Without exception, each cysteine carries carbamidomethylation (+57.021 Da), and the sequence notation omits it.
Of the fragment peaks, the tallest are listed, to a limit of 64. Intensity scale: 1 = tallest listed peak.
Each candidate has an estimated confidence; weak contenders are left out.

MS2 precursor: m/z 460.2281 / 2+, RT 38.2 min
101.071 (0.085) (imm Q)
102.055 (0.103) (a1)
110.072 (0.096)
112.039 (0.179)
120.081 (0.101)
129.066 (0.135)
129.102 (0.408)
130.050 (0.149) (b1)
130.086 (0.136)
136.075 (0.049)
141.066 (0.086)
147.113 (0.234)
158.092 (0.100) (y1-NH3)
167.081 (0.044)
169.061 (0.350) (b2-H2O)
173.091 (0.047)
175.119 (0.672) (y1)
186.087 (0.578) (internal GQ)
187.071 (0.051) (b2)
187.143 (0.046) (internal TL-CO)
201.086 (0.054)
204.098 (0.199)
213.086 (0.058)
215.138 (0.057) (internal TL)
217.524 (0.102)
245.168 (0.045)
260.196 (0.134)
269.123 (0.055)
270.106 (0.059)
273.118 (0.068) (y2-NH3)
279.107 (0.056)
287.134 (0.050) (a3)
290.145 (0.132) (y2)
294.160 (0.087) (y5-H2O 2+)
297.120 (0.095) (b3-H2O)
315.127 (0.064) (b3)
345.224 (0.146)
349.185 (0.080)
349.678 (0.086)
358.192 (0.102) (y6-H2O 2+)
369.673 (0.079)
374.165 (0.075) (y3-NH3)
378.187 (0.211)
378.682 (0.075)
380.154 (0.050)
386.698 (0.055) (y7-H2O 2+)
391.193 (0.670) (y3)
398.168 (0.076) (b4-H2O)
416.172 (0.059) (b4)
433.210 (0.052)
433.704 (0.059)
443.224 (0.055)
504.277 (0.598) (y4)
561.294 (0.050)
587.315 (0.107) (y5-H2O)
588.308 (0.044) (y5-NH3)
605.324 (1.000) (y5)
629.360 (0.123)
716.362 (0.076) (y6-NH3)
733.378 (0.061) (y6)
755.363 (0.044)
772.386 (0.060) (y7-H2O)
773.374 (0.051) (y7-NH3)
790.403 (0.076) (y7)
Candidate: [+42.0106]-SGQTLTDR (prob. 99%)
Chemical formula: C36H62N12O16
Monoisotopic mass: 918.4407 Da
Intensity explained: 63%
Bond coverage: 7 of 7
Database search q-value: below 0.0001
From protein: Clathrin coat assembly protein AP180 (SNAP91, O60641)
Residues: 2-9
Species: Homo sapiens
Measured neutral mass: 918.442 Da
Residues the ladder does not order: none

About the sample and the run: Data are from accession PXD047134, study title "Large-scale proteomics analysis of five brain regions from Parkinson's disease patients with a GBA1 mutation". Sample from Homo sapiens. Enzymatic digestion was performed using trypsin. Instrument: Q Exactive HF, HCD.